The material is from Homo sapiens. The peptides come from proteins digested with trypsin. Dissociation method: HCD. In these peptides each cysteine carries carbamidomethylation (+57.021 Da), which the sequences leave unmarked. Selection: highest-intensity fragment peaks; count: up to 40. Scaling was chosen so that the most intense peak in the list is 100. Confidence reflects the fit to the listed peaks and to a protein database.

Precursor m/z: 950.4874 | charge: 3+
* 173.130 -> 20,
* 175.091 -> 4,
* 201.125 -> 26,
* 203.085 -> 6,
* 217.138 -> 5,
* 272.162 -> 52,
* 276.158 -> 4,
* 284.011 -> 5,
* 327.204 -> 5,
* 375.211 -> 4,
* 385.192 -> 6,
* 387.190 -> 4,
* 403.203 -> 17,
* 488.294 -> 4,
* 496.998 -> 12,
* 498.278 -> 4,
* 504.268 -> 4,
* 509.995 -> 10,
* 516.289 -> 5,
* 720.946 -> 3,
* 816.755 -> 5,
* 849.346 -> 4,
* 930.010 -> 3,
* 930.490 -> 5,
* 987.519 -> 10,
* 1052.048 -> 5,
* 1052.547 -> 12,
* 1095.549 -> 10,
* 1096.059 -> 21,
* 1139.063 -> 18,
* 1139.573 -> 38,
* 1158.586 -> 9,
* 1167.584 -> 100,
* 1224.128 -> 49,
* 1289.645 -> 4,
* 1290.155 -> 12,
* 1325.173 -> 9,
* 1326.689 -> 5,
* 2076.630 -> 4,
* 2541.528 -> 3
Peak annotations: 276.158 (y2+), 504.268 (y4+), 930.010 (y17++), 987.519 (y18++), 1052.048 (y19++), 1095.549 (y20++), 1139.063 (y21++), 1167.584 (y22++), 1224.128 (y23++), 1289.645 (y24++), 1325.173 (y25++), 201.125 (b2+), 272.162 (b3+), 403.203 (b4+), 516.289 (b5+), 387.190 (y3-H2O+), 1158.586 (y22-H2O++), 385.192 (b4-H2O+), 498.278 (b5-H2O+), 173.130 (a2+), 375.211 (a4+), 488.294 (a5+), 175.091 (int(AM-CO)), 203.085 (int(AM)), 1052.547 (y19++ iso1), 1096.059 (y20++ iso1), 1139.573 (y21++ iso1), 1290.155 (y24++ iso1)
Candidates:
1. SLAMLGSSEDNTALSRALSQLAEVEEK 0.90
Matched intensity: 87%
Protein: Sorting nexin-1 (SNX1, Q13596)
Residues: 350-376
Species: Homo sapiens